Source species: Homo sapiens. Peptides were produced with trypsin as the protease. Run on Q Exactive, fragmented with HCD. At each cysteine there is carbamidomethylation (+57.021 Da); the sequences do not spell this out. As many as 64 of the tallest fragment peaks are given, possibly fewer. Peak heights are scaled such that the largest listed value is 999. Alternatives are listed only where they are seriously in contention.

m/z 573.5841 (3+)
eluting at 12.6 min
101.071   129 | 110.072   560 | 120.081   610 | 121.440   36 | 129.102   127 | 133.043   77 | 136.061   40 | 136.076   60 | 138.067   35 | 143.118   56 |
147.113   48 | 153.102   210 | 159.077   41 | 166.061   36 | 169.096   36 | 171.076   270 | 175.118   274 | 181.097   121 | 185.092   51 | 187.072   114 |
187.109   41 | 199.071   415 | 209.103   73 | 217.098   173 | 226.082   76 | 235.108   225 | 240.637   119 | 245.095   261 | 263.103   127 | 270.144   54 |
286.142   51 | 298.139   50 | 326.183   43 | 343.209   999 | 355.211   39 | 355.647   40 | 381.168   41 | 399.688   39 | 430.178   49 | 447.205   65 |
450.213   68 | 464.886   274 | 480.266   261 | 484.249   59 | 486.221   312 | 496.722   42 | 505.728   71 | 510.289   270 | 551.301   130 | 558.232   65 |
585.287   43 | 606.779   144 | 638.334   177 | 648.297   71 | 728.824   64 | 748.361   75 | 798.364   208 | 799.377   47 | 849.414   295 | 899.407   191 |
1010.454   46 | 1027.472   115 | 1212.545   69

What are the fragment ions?
y3 = 343.209 | imm. F = 120.081 | imm. H = 110.072 | y13+++ = 486.221 | y1 = 175.118 | b2-H2O = 245.095 | y4 = 480.266 | a2 = 235.108 | y7 = 798.364 | y8 = 899.407 | y6 = 638.334 | y11++ = 606.779 | y5 = 551.301 | imm. Q = 101.071 | b2 = 263.103 | y4++ = 240.637 | y9 = 1027.472 | imm. C(cam) = 133.043 | int(AH) = 209.103 | y9-NH3++ = 505.728 | y11 = 1212.545 | y8++ = 450.213 | int(PM[Oxidation]GQQ) = 558.232 | y13++ = 728.824 | y9-NH3 = 1010.454 | y3-NH3 = 326.183 | int(SA) = 159.077 | y7++ = 399.688 | int(PA) = 169.096

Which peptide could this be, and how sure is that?
FDPM[Oxidation]GQQTCSAHPAR, probability 0.99